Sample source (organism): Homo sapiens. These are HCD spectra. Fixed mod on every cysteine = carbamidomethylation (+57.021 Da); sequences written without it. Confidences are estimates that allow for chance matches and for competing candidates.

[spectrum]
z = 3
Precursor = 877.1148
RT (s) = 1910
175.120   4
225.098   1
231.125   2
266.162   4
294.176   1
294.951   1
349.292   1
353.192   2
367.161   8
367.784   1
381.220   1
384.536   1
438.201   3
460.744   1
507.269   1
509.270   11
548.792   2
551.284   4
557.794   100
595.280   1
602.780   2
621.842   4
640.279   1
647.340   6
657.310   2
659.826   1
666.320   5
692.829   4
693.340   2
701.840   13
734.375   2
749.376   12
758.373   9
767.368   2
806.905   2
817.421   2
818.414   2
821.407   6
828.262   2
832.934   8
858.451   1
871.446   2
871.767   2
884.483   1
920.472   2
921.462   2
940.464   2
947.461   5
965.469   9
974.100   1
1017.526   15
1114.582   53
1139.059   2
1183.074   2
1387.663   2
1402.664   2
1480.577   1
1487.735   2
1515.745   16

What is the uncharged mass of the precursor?
2628.323 Da, where the mass equals 3 times (m/z − 1.00728).

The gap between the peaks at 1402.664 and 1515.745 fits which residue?
Gap of 113.081 observed, consistent with residue mass 113.084 for leucine or isoleucine (L/I).

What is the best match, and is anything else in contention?
  KHSPTSEPTPPGDALPPVSSPHTHR (high)

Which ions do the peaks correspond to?
y1 175.12, int HS 225.10, b2 266.16, b3 353.19, int PPGD 367.16, int PPGDA 438.20, y8^2 460.74, y9^2 509.27, y10-H2O^2 548.79, int PPGDAL 551.28, y10^2 557.79, y5 647.34, b13-H2O^2 657.31, b13^2 666.32, b14-H2O^2 692.83, b14^2 701.84, y6 734.38, b15-H2O^2 749.38, b15^2 758.37, b7 767.37, b16^2 806.91, y7 821.41, y16^2 832.93, precursor-NH3^3 871.45, y8 920.47, b9-H2O 947.46, b9 965.47, y9 1017.53, y10 1114.58, y22^2 1139.06, b14 1402.66, b15 1515.75